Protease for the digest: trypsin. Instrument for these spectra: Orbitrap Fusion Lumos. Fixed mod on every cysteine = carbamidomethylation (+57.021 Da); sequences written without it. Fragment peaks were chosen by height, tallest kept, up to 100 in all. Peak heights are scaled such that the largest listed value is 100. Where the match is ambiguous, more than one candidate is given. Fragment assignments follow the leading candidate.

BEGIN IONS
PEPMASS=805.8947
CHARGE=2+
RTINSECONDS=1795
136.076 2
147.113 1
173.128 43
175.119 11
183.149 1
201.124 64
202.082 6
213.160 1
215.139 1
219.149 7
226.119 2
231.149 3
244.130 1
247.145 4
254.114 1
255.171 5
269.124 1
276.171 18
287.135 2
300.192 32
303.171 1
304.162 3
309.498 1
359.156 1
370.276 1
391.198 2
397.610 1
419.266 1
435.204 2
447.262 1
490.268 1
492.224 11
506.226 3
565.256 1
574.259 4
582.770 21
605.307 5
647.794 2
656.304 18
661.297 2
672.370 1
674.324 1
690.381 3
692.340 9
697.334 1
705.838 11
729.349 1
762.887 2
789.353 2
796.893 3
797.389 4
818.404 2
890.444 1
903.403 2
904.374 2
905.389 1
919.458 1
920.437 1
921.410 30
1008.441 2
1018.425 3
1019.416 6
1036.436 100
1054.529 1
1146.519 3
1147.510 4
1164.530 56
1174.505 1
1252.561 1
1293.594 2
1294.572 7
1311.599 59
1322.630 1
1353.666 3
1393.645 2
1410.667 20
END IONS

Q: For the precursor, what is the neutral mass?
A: A neutral mass of 1609.775 Da follows from (m/z − 1.00728) × 2.

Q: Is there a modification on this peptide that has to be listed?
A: No, none.

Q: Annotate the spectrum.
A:
  175.119 y1 +R
  304.162 y2 +E
  435.204 y3 +M
  492.224 y4 +G
  605.307 y5 +L
  692.340 y6 +S
  921.410 y8 +DN
  1036.436 y9 +D
  1164.530 y10 +K
  582.770 y10(2+)
  1311.599 y11 +F
  656.304 y11(2+)
  1410.667 y12 +V
  705.838 y12(2+)
  201.124 b2 +SI
  300.192 b3 +V
  447.262 b4 +F
  690.381 b6 +KD
  919.458 b8 +DN
  287.135 y2-NH3
  674.324 y6-H2O
  789.353 y7-NH3
  903.403 y8-H2O
  1018.425 y9-H2O
  1019.416 y9-NH3
  1146.519 y10-H2O
  1147.510 y10-NH3
  574.259 y10-NH3(2+)
  1293.594 y11-H2O
  1294.572 y11-NH3
  647.794 y11-NH3(2+)
  1393.645 y12-NH3
  672.370 b6-H2O
  173.128 a2
  419.266 a4
  796.893 precursor-H2O(2+)
  797.389 precursor-NH3(2+)
  202.082 internal-NS
  213.160 internal-IV
  219.149 internal-VF-CO
  244.130 internal-KD
  247.145 internal-VF
  276.171 internal-FK
  359.156 internal-KDD
  391.198 internal-FKD
  490.268 internal-VFKD
  506.226 internal-FKDD

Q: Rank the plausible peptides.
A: SIVFKDDNSLGMER
Conf.: 99%
Alternative assignments: none in contention

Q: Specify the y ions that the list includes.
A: y1, y2, y3, y4, y5, y6, y8, y9, y10, y11 and y12.

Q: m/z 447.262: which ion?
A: m/z 447.262 is due to b4, that is, the first 4 residues (SIVF), charge 1+.

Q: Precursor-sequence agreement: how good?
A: theoretical_mz=805.8958; error=-1.3 ppm.

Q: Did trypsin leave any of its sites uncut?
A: Missed cleavages: 1; C-terminal to K5.